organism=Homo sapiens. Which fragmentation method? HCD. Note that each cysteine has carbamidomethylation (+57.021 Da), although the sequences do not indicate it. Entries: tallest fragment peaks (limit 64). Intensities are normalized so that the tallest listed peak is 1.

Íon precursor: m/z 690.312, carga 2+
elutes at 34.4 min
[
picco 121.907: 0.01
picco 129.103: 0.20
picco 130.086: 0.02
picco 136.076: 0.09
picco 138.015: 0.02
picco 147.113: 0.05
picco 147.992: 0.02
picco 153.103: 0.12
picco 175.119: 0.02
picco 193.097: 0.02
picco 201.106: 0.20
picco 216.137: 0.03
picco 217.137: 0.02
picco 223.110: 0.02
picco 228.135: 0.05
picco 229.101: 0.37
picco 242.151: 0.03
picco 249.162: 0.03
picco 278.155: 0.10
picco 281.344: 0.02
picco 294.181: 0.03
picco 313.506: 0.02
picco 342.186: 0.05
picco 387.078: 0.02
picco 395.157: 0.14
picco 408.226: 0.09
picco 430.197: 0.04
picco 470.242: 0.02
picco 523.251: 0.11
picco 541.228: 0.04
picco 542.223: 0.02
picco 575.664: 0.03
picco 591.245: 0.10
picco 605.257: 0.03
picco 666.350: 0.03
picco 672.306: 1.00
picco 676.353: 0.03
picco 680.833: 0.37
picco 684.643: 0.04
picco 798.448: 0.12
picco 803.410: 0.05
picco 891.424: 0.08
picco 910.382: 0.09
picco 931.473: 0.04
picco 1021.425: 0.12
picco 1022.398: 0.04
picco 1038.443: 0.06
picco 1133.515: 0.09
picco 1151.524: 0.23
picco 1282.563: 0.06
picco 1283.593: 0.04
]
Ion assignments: y1-H2O = 129.103; y1-NH3 = 130.086; y1 = 147.113; a2 = 201.106; b2 = 229.101; y2 = 294.181; b3 = 342.186; y3 = 408.226; b4 = 470.242; y4 = 523.251; y7 = 910.382; y8 = 1038.443; y9-H2O = 1133.515; y9 = 1151.524; y10 = 1282.563
Peptide call: PMIQEEEN[+0.9840]NFK [98%]
Calculated monoisotopic mass: 1378.6075 Da
Source protein: Zinc finger protein 264 (ZNF264, O43296)
Organism: Homo sapiens
Residues whose order the peaks leave open: none